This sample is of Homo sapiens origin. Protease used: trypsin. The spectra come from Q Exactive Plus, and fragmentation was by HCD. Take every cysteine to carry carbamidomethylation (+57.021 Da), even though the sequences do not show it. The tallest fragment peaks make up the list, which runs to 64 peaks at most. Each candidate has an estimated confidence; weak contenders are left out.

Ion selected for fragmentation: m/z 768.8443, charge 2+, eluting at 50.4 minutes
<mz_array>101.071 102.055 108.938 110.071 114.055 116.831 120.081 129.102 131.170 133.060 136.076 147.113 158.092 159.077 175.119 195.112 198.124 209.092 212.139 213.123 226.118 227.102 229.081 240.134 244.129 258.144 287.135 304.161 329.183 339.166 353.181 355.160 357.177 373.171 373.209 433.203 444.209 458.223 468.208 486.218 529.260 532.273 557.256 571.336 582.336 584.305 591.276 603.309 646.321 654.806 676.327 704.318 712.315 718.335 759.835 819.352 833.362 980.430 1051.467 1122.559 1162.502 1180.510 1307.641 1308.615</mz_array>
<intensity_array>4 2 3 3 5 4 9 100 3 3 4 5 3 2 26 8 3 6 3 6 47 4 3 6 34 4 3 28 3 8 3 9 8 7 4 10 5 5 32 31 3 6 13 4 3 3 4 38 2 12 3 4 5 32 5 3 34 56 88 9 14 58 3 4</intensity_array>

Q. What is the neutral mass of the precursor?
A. 1535.674 Da, where the mass equals 2 times (m/z − 1.00728).

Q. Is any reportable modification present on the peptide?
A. Yes, the peptide bears acetylation on the N-terminus.

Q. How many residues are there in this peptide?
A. Peptide length = 13 residues.

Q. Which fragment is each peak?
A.
y1 +R 175.119
y2 +E 304.161
y3 +E 433.203
y4 +V 532.273
y5 +A 603.309
y6 +D 718.335
y7 +D 833.362
y8 +F 980.430
y9 +A 1051.467
y10 +E 1180.510
y11 +K 1308.615
y11^2+ 654.806
y12^2+ +D 712.315
b1 +[Acetyl]-A 114.055
b2 +D 229.081
b3 +K 357.177
b4 +E 486.218
b5 +A 557.256
b6 +F 704.318
b7 +D 819.352
y1-NH3 158.092
y2-NH3 287.135
y10-H2O 1162.502
b3-H2O 339.166
b4-H2O 468.208
a3 329.183
a4 458.223
a5 529.260
a6 676.327
precursor-H2O^2+ 759.835
internal KE-H2O 240.134
internal DK 244.129
internal KE 258.144
internal DKE-H2O 355.160
internal DKE 373.171
internal DKEA 444.209
imm. E 102.055
imm. F 120.081

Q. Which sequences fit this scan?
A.
  [Acetyl]-ADKEAFDDAVEER, almost certain